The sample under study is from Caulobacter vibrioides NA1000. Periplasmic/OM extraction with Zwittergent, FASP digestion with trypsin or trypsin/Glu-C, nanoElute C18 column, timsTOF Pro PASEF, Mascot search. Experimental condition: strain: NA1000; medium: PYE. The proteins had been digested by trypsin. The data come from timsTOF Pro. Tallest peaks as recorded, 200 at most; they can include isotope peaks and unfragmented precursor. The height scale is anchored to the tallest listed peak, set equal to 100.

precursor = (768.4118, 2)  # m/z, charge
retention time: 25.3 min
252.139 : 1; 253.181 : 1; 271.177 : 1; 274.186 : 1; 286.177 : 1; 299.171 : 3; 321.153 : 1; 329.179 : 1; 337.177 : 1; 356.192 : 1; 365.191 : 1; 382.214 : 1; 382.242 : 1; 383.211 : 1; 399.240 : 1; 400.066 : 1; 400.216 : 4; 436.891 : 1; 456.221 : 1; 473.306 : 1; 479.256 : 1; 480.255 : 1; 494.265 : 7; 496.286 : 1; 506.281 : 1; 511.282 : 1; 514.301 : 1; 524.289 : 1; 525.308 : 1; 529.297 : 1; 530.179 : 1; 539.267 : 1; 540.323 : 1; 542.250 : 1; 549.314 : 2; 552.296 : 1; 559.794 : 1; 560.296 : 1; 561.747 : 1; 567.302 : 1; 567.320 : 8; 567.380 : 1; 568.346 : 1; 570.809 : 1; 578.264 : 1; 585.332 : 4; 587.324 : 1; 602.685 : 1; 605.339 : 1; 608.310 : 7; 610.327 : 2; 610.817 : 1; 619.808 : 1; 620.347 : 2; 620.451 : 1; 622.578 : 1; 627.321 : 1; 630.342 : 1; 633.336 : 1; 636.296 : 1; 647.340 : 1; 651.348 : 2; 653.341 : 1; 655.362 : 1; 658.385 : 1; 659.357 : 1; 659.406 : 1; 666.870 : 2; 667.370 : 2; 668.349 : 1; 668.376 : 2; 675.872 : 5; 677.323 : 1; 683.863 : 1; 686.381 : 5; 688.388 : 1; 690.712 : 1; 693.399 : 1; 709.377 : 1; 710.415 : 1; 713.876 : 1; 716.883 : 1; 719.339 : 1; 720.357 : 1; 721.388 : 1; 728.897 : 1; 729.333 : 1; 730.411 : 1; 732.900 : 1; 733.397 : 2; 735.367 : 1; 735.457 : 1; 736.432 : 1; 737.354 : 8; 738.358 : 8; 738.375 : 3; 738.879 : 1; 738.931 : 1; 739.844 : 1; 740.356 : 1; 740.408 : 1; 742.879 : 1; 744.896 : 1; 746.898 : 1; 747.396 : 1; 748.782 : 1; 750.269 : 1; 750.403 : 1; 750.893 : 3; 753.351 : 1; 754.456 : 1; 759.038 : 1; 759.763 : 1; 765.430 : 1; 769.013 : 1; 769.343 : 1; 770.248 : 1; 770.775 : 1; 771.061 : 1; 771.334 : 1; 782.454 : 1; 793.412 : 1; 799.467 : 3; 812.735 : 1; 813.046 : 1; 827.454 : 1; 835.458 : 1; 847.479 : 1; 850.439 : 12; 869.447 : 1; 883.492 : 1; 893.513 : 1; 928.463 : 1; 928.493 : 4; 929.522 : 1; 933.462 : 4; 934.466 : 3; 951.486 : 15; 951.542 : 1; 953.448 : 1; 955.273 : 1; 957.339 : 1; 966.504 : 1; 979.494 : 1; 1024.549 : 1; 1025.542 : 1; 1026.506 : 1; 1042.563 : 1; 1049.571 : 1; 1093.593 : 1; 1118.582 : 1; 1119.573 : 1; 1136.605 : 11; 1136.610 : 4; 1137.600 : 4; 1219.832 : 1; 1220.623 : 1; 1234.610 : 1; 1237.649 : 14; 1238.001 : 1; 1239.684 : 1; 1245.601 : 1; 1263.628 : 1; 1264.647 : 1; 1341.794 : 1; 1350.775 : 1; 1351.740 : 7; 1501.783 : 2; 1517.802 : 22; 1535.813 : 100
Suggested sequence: ANLTK[+57.0215]TLENGYVR [good]
Mods: carbamidomethylation on K5
Calculated monoisotopic mass: 1534.8104 Da
Intensity explained: 67%
Bonds covered: 10 of 12
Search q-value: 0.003
Protein: TonB-dependent receptor (CCNA_03248, A0A0H3CB68)
Species: Caulobacter vibrioides
Observed mass: 1534.809 Da
Residues the ladder does not order: G10-Y11, V12-R13
Interpreted peaks: 271.177 (a3), 274.186 (y2), 299.171 (b3), 329.179 (int(NLT)), 382.214 (b4-H2O), 400.216 (b4), 494.265 (y4), 529.297 (int(K[+57.0215]TLE)), 559.794 (y9-H2O 2+), 560.296 (y9-H2O 2+ 13C), 567.320 (b5-H2O), 585.332 (b5), 608.310 (y5), 610.327 (y10-H2O 2+), 610.817 (y10-NH3 2+), 658.385 (a6), 666.870 (y11-H2O 2+), 667.370 (y11-H2O 2+ 13C), 668.376 (b6-H2O), 675.872 (y11 2+), 686.381 (b6), 719.339 (y6-H2O), 732.900 (y12 2+), 737.354 (y6), 799.467 (b7), 850.439 (y7), 928.493 (b8), 933.462 (y8-H2O), 934.466 (y8-H2O 13C), 951.486 (y8), 1024.549 (b9-H2O), 1042.563 (b9), 1118.582 (y9-H2O), 1119.573 (y9-NH3), 1136.605 (y9), 1137.600 (y9 13C), 1220.623 (y10-NH3), 1237.649 (y10), 1245.601 (b11-NH3), 1535.813 (parent)